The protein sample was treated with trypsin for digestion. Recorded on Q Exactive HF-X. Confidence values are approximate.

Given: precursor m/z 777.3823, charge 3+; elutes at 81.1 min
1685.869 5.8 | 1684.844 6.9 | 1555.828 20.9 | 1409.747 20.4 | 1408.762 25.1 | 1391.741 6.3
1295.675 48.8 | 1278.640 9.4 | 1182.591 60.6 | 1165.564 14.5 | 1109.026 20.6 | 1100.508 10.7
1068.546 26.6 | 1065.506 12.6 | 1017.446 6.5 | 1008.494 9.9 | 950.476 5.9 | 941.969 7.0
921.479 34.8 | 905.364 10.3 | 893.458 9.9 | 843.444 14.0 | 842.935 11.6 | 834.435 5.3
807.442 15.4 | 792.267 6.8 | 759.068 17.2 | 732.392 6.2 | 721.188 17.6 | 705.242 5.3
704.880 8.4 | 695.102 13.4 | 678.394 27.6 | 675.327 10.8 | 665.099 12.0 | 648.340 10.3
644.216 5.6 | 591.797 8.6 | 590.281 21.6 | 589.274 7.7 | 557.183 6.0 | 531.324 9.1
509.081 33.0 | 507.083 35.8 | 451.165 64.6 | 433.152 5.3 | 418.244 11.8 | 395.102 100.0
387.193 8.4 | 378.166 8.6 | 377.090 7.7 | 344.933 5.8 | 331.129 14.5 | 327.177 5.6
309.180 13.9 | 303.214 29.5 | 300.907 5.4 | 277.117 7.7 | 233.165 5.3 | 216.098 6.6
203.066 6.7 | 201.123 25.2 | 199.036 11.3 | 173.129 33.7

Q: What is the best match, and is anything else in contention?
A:
1) LSDN[Deamidated]NTEFLLNFNEFIDRK (85%)
2) LSDNN[Deamidated]TEFLLNFNEFIDRK (10%)
Positional isomers that this scan does not fully resolve.

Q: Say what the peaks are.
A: y9 = 1182.591, y10 = 1295.675, y7 = 921.479, a2 = 173.129, y2 = 303.214, y5 = 678.394, y8 = 1068.546, b2 = 201.123, y11 = 1408.762, y12 = 1555.828, y18++ = 1109.026, y6 = 807.442, y9-NH3 = 1165.564, y17++ = 1065.506, y3 = 418.244, y13++ = 842.935, y18-NH3++ = 1100.508, b8-NH3 = 905.364, y10++ = 648.340, y14++ = 893.458, y10-NH3 = 1278.640, y4 = 531.324, y9++ = 591.797, int. TEF = 378.166, y11++ = 704.880, int. EF = 277.117, y15-NH3++ = 941.969, int. SD = 203.066, int. NT = 216.098, b9-H2O = 1017.446, y11-NH3 = 1391.741, y15++ = 950.476, y13-NH3++ = 834.435

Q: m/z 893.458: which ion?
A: The ion y14++ accounts for m/z 893.458: the last 14 residues (TEFLLNFNEFIDRK), charge 2+.

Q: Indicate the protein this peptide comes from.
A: Calcium channel, voltage-dependent, alpha2/delta subunit 1 (Cacna2d1, A0A8C2LHS8), residues 672 to 690; it is shared, with other genes numbering 1.

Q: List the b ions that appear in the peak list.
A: b2.